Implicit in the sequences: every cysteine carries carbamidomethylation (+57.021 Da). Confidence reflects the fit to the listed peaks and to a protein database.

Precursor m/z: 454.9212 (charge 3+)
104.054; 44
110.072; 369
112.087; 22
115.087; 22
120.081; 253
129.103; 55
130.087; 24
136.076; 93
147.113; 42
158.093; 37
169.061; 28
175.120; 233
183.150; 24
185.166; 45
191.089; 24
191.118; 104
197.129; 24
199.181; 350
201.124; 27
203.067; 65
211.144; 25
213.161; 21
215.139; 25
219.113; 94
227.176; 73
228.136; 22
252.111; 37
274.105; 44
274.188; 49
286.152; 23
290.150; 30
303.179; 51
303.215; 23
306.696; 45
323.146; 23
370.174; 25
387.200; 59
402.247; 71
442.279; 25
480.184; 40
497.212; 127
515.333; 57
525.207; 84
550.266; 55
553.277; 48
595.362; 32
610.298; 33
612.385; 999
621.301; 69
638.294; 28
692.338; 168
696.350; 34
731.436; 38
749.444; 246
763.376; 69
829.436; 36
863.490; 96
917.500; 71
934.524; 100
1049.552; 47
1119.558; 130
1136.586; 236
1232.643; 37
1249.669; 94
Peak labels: 175.12 = y1, 303.18 = y2, 402.25 = y3, 515.33 = y4, 612.39 = y5, 306.70 = y5++, 749.44 = y6, 863.49 = y7, 934.52 = y8, 1049.55 = y9, 1136.59 = y10, 1249.67 = y11, 227.18 = b2, 158.09 = y1-NH3, 286.15 = y2-NH3, 595.36 = y5-NH3, 917.50 = y8-NH3, 1119.56 = y10-NH3, 1232.64 = y11-NH3, 199.18 = a2, 183.15 = internal PL-CO, 185.17 = internal LV-CO, 201.12 = internal LS, 203.07 = internal SD, 211.14 = internal PL, 213.16 = internal LV, 228.14 = internal VQ, 252.11 = internal NH, 274.11 = internal SDA, 323.15 = internal ANH, 110.07 = imm(H), 112.09 = imm(R-NH3)
Assignment: ILSDANHPLVQR 99%
Modified residues: none | Monoisotopic mass: 1361.7415 Da | Precursor mass error: +0.2 ppm | Share of listed intensity explained: 67% | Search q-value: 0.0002 | Source protein: Succinate--CoA ligase [ADP-forming] subunit beta (sucC, A0ABY3Z1Y8) | Protein's organism: Streptomyces rimosus | Measured neutral mass: 1361.742 Da

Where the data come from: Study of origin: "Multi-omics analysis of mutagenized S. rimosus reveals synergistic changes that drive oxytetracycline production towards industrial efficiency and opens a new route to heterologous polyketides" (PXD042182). Sample: Streptomyces rimosus subsp. rimosus. Conditions of this sample: material: cells. Peptides were generated by digestion with trypsin. Mass spectrometer: Q Exactive HF. The peak lists were processed by MaxQuant, which moves fragments of known charge to their 1+ m/z.